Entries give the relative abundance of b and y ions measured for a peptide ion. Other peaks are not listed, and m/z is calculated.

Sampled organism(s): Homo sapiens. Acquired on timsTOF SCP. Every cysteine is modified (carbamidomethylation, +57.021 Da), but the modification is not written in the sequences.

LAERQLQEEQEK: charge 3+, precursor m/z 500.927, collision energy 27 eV
299.669  0.92 (b5++)
470.272  0.28 (b4+)
484.762  0.56 (b8++)
516.254  0.33 (y8++)
533.257  0.58 (y4+)
594.304  0.50 (y9++)
598.331  0.36 (b5+)
658.826  1.00 (y10++)
662.299  0.30 (y5+)
677.833  0.76 (b11++)
694.344  0.63 (y11++)
711.415  0.37 (b6+)
790.358  0.46 (y6+)
839.473  0.35 (b7+)

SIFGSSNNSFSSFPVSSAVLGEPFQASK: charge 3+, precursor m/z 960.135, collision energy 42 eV
305.182  0.71 (y3+)
488.759  0.51 (y9++)
677.362  0.48 (y6+)
758.904  0.67 (y15++)
807.363  0.56 (b8+)
863.426  1.00 (y8+)
976.510  0.56 (y9+)
1041.464  0.40 (b10+)
1215.528  0.77 (b12+)
1362.596  0.53 (b13+)

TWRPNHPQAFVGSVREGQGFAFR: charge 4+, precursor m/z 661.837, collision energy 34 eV
444.235  0.52 (b3+)
445.225  0.38 (b7++)
509.254  0.34 (b8++)
544.773  0.41 (b9++)
597.314  0.65 (y5+)
618.307  0.68 (b10++)
627.323  0.35 (y11++)
655.331  0.34 (b5+)
655.834  1.00 (y12++)
705.368  0.56 (y13++)
792.390  0.31 (b6+)
814.421  0.41 (y15++)
878.450  0.59 (y16++)

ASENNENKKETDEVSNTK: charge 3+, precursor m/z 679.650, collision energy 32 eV
288.119  0.29 (b3+)
449.235  0.60 (y4+)
548.304  0.37 (y5+)
572.765  0.86 (b10++)
575.783  0.74 (y10++)
623.289  1.00 (b11++)
645.247  0.49 (b6+)
677.346  0.74 (y6+)
680.802  0.60 (b12++)
761.373  0.65 (y13++)
792.373  0.53 (y7+)
818.395  0.41 (y14++)
838.374  0.38 (b15++)
875.416  0.91 (y15++)
893.421  0.61 (y8+)
939.937  1.00 (y16++)
1022.464  0.25 (y9+)

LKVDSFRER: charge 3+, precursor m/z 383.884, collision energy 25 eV
304.162  0.25 (y2+)
304.169  0.07 (y4++)
347.685  0.25 (y5++)
405.199  0.29 (y6++)
454.733  0.91 (y7++)
460.263  0.16 (y3+)
518.780  1.00 (y8++)
607.331  0.13 (y4+)
690.382  0.07 (b6+)
694.363  0.23 (y5+)
809.390  0.13 (y6+)
908.458  0.13 (y7+)

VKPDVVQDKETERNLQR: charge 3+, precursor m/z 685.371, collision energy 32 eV
228.171  0.65 (b2+)
416.262  0.29 (y3+)
440.250  0.42 (b4+)
539.319  0.49 (b5+)
587.320  0.65 (y9++)
686.406  0.25 (y5+)
708.863  0.63 (y11++)
758.397  0.46 (y12++)
807.932  0.56 (y13++)
865.445  0.66 (y14++)
881.473  0.22 (b8+)
913.971  1.00 (y15++)
940.497  0.25 (b16++)

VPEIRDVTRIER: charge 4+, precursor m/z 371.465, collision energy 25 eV
304.162  0.46 (y2+)
387.235  0.59 (y6++)
417.246  1.00 (y3+)
444.749  0.35 (y7++)
579.341  0.59 (y9++)
674.394  0.32 (y5+)
710.383  0.23 (b6+)

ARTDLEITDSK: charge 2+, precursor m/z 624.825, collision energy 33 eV
450.219  1.00 (y4+)
563.304  0.09 (y5+)
692.346  0.50 (y6+)
799.431  0.62 (b7+)
1015.505  0.90 (b9+)

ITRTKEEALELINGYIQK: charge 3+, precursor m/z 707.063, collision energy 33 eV
388.255  0.16 (y3+)
521.798  0.51 (b9++)
586.320  1.00 (b10++)
608.340  0.38 (y5+)
642.862  0.35 (b11++)
722.383  0.36 (y6+)
756.425  0.54 (b13++)
835.467  0.32 (y7+)
948.551  0.34 (y8+)